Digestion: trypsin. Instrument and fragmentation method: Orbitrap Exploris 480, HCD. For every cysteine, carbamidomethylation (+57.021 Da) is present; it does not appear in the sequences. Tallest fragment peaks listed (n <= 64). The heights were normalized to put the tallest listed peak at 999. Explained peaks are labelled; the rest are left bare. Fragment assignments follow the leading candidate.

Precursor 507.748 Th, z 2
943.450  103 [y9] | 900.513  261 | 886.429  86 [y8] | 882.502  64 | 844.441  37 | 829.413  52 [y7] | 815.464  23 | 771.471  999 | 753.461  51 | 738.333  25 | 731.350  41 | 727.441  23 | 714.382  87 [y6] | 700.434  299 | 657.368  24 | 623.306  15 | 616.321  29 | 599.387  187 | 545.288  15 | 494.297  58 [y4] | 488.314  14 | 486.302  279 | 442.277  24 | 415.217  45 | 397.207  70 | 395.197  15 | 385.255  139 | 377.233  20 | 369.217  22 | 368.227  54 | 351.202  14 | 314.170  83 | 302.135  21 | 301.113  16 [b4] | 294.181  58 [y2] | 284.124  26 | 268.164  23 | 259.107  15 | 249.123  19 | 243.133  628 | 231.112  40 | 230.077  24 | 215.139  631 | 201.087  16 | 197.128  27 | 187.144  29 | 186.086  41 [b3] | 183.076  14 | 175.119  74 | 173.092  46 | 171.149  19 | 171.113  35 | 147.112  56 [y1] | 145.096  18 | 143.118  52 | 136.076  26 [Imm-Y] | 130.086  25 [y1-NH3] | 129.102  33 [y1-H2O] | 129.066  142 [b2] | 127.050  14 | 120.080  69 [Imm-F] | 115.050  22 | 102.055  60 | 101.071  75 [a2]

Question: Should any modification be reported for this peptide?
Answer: No, none.

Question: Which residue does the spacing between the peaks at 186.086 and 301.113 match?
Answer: Gap: 115.027 | Match: aspartate (D) | Residue mass: 115.027

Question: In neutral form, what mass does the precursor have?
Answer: 1013.481 Da, where the mass equals 2 times (m/z − 1.00728).

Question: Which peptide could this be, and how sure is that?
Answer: AGGDGYSIFK 99%
Probably co-isolated: IEATITPIR [z=2] - 175.119 y1, 243.133 b2, 314.170 b3, 385.255 y3, 415.217 b4, 486.302 y4, 599.387 y5, 700.434 y6, 771.471 y7, 900.513 y8